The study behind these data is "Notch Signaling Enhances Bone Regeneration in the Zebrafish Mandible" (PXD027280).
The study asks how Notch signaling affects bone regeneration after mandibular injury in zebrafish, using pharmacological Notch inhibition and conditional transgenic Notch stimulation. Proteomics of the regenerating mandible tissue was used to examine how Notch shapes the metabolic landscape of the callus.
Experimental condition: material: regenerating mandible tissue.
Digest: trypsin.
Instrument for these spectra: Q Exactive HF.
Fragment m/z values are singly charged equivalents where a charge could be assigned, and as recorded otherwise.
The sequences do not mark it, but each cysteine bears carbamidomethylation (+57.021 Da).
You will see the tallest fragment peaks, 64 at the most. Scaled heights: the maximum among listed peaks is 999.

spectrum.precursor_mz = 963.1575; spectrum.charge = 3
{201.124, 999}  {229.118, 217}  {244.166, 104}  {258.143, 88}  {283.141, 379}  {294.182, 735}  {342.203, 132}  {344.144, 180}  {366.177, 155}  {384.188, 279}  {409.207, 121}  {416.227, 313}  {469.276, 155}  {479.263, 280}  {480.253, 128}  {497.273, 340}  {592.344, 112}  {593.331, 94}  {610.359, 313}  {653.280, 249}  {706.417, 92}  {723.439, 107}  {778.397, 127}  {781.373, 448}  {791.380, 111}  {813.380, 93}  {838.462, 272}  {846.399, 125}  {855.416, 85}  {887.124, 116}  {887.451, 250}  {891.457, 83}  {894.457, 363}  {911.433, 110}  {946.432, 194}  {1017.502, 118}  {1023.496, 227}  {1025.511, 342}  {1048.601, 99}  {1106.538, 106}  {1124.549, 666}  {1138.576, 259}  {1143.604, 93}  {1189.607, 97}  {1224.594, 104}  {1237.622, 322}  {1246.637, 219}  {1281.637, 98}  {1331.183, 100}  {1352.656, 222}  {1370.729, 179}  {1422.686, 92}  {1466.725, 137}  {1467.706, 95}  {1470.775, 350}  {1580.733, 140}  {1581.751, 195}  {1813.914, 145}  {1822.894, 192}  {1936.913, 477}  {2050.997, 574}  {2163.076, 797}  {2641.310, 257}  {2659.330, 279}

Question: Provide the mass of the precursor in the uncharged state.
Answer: (m/z − 1.00728) × 3 = 2886.451 Da.

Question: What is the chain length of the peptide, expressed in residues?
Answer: Residues: 25.

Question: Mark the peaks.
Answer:
294.182: y2 +FK
409.207: y3 +D
653.280: y5 +ED
781.373: y6 +K
894.457: y7 +I
1023.496: y8 +E
1124.549: y9 +T
1237.622: y10 +I
1352.656: y11 +D
1466.725: y12 +N
1580.733: y13 +N
911.433: y15 2+ +LQ
1936.913: y16 +D
1025.511: y17 2+ +L
2163.076: y18 +L
1138.576: y19 2+ +L
1281.637: y22 2+ +ANT
2659.330: y23 +P
887.124: y23 3+
229.118: b2 +DI
838.462: b8
1106.538: y9-H2O
846.399: y14-NH3 2+
2641.310: y23-H2O
201.124: a2
258.143: KE internal
283.141: PAN internal
342.203: LLD internal
384.188: PANT internal
497.273: PANTL internal
610.359: PANTLL internal
887.451: y23 3+ isotope

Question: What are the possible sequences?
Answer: DIPANTLLLDLQNNDITEIKEDDFK
Estimated probability: 0.99